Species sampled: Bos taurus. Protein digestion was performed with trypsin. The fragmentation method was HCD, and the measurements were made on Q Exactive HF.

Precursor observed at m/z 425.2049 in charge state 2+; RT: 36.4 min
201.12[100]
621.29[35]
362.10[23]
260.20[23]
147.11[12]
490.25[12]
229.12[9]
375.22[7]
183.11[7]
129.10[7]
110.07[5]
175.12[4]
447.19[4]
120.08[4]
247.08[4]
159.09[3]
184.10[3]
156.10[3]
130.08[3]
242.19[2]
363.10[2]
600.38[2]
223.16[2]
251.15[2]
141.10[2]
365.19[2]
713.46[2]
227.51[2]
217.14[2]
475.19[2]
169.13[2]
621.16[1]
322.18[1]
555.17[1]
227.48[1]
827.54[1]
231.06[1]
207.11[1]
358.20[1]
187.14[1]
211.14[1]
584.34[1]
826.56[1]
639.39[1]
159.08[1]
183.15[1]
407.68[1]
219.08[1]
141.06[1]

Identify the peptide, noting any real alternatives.
#1 DLMDDLK [near certain]

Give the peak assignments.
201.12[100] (a2)
621.29[35] (y5)
362.10[23] (internal MDD)
260.20[23] (y2)
147.11[12] (y1)
490.25[12] (y4)
229.12[9] (b2)
375.22[7] (y3)
183.11[7] (unknown)
129.10[7] (y1-H2O)
110.07[5] (unknown)
175.12[4] (unknown)
447.19[4] (a4)
120.08[4] (unknown)
247.08[4] (internal MD)
159.09[3] (unknown)
184.10[3] (unknown)
156.10[3] (unknown)
130.08[3] (y1-NH3)
242.19[2] (y2-H2O)
363.10[2] (unknown)
600.38[2] (unknown)
223.16[2] (unknown)
251.15[2] (unknown)
141.10[2] (unknown)
365.19[2] (unknown)
713.46[2] (unknown)
227.51[2] (unknown)
217.14[2] (unknown)
475.19[2] (b4)
169.13[2] (unknown)
621.16[1] (unknown)
322.18[1] (unknown)
555.17[1] (unknown)
227.48[1] (unknown)
827.54[1] (unknown)
231.06[1] (internal DD)
207.11[1] (unknown)
358.20[1] (unknown)
187.14[1] (unknown)
211.14[1] (unknown)
584.34[1] (unknown)
826.56[1] (unknown)
639.39[1] (unknown)
159.08[1] (unknown)
183.15[1] (unknown)
407.68[1] (unknown)
219.08[1] (internal MD-CO)
141.06[1] (unknown)